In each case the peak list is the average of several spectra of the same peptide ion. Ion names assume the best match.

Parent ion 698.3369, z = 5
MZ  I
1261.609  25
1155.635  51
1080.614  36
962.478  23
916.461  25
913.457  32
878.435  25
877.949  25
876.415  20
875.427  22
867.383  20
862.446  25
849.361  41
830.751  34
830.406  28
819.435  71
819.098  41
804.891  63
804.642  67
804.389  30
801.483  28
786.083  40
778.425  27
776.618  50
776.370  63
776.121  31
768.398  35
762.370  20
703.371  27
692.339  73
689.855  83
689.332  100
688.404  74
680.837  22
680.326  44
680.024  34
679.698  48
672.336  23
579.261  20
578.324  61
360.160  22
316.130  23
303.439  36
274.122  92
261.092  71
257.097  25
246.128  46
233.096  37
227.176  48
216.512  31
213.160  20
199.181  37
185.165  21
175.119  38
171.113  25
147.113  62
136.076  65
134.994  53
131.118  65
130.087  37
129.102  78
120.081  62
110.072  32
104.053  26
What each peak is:
  147.113 y1
  1155.635 y10
  578.324 y10^2
  778.425 y13^2
  768.398 y20^3
  274.122 b2
  129.102 y1-18
  130.087 y1-17
  246.128 a2
  104.053 imm. M
  110.072 imm. H
  120.081 imm. F
Ranked matches:
  LC[+57.0215]LGC[+57.0215]M[+15.9949]TFGEPDRGNHAWTLPEESSRPIIK, probability 60%
  something else, probability 40%

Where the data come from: Source organism: Escherichia coli. Tandem mass spectra were obtained by HCD.